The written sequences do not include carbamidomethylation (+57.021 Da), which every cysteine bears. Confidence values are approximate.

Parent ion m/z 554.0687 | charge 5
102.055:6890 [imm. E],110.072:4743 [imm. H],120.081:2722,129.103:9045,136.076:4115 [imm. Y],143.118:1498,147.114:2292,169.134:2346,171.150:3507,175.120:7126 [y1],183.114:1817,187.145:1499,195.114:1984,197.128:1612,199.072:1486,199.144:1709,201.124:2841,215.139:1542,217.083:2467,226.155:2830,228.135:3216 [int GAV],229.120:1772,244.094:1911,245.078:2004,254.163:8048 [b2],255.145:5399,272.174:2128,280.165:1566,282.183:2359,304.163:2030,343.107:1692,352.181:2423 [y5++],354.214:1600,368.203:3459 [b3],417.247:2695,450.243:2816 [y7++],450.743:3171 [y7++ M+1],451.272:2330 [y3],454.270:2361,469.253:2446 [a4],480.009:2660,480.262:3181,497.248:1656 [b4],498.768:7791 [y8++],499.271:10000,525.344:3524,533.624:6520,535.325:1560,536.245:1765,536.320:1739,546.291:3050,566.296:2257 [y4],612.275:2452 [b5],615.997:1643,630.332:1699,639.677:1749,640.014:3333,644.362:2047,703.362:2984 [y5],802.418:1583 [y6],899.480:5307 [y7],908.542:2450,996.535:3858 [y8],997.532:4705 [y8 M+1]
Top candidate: RPNEDSDEDEEKGAVVPPVHDIYR
Confidence: high, 90%
Calculated monoisotopic mass: 2765.2893 Da | Mass error: +6.4 ppm | Explained intensity: 42% | Residues whose order the peaks leave open: R1-P2, S6-V16, I22-Y23

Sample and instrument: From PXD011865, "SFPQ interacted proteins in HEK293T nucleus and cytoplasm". The sample under study is from Homo sapiens. Experimental condition: strain: HEK293T; material: cytoplasmic fraction; extract: anti-SFPQ immunoprecipitation. Enzyme used for proteolysis: trypsin. MS/MS on LTQ Orbitrap Elite, fragmentation by HCD.